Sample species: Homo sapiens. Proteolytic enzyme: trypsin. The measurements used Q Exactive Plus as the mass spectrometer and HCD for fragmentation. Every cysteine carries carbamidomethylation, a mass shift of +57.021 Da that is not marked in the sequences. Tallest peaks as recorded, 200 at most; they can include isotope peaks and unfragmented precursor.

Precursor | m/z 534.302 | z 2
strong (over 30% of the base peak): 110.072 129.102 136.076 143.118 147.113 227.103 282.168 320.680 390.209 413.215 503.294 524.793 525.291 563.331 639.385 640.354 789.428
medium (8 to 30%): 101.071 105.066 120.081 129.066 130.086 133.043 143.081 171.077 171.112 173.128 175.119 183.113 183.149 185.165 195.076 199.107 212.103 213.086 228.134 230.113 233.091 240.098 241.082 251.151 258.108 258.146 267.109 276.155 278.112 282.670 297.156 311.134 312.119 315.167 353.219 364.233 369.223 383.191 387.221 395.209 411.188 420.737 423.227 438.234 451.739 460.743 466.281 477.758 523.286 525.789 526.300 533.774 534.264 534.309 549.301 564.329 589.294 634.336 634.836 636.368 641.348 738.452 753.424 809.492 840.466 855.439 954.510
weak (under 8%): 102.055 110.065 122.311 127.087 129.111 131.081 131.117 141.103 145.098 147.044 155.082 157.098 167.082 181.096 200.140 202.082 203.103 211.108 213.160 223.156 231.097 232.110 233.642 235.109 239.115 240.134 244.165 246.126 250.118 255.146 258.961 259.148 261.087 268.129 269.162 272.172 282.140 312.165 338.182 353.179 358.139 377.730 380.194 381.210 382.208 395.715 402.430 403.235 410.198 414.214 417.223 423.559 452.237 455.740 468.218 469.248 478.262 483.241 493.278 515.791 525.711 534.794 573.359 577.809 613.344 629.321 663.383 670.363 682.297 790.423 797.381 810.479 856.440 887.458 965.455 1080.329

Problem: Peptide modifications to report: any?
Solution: No, none.

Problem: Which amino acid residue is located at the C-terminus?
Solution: The residue is arginine (R).

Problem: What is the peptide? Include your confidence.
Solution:
* LNSIHISQR	99%

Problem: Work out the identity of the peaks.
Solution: Imm-H (110.072) | y5 (640.354) | y4 (503.294) | y5++ (320.680) | y3 (390.209) | y1 (175.119) | b3 (315.167) | y7 (840.466) | Imm-Q (101.071) | b3-H2O (297.156) | y8++ (477.758) | b2 (228.134) | y7++ (420.737) | b8-H2O++ (438.234) | y8 (954.510) | int IHI (364.233) | b2-NH3 (211.108) | a2 (200.140) | int SIH (338.182) | y8-NH3++ (469.248) | y8++ 13C (478.262) | y5-NH3++ (312.165)

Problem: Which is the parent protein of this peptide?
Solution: Isoform 2 of Activating signal cointegrator 1 complex subunit 1 (ASCC1, Q8N9N2-2), residues 331 to 339.

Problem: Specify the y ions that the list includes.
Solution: y1, y3, y4, y5, y7 and y8.

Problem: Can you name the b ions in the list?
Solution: b2 and b3.